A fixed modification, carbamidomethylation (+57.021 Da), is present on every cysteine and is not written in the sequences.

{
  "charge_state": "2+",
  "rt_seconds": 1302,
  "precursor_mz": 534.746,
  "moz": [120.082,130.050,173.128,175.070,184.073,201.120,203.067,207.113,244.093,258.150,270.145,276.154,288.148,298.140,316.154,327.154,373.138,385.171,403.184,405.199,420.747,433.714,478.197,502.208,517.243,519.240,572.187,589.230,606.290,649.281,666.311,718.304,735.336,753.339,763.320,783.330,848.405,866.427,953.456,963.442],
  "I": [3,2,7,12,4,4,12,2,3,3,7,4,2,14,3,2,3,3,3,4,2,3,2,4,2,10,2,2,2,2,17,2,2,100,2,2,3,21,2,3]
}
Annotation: y2 276.154, y3 405.199, y4 519.240, y5 666.311, y6 753.339, y7 866.427, y7++ 433.714, y8 953.456, b2 203.067, b3 316.154, b4 403.184, y2-H2O 258.150, y4-NH3 502.208, y5-NH3 649.281, y6-H2O 735.336, y7-H2O 848.405, b3-H2O 298.140, b4-H2O 385.171, a2 175.070, internal NE 244.093, internal NEE 373.138, internal SFNE 478.197, imm F 120.082
Sequence: DSISFNEEK 99%
Calculated monoisotopic mass: 1067.4771 Da
Bonds covered: 7 of 8
Protein match: Uncharacterized protein LOC101491024 (LOC101491024, A0A3Q7X8L0)
Location: 492-500
Organism: Cicer arietinum
Precursor neutral mass: 1067.477 Da

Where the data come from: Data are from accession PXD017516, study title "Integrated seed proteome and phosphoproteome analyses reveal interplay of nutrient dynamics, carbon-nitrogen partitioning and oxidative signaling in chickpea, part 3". The sample analysed here came from Cicer arietinum. The peptides come from proteins digested with trypsin. Mass spectrometer used: TripleTOF 6600.